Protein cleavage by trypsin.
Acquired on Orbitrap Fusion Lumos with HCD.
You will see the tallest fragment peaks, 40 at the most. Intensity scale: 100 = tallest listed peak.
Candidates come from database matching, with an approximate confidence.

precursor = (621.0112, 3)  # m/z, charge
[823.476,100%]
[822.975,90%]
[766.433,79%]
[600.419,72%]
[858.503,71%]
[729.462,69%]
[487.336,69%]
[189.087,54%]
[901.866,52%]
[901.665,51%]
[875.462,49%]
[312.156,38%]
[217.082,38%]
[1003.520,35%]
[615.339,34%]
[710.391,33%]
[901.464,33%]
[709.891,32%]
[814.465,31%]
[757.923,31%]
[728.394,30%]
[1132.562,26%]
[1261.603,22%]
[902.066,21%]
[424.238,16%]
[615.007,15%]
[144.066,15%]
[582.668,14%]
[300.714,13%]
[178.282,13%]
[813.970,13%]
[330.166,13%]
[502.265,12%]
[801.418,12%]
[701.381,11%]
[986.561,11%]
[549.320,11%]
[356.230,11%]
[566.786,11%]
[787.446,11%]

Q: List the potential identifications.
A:
1. DTLLREFQEEIARLK - 99%

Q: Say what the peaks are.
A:
487.34 → y4
600.42 → y5 +I
300.71 → y5^2
729.46 → y6 +E
858.50 → y7 +E
986.56 → y8 +Q
709.89 → y11^2 +REF
766.43 → y12^2 +L
822.98 → y13^2 +L
582.67 → y14^3 +T
217.08 → b2 +DT
330.17 → b3 +L
728.39 → b6 +LRE
875.46 → b7 +F
1003.52 → b8 +Q
502.27 → b8^2
1132.56 → b9 +E
566.79 → b9^2
1261.60 → b10 +E
801.42 → b13^2 +IAR
356.23 → y6-H2O^2
701.38 → y11-NH3^2
757.92 → y12-NH3^2
813.97 → y13-H2O^2
814.47 → y13-NH3^2
312.16 → b3-H2O
189.09 → a2
615.01 → precursor-H2O^3
615.34 → precursor-NH3^3
710.39 → y11^2 isotope
823.48 → y13^2 isotope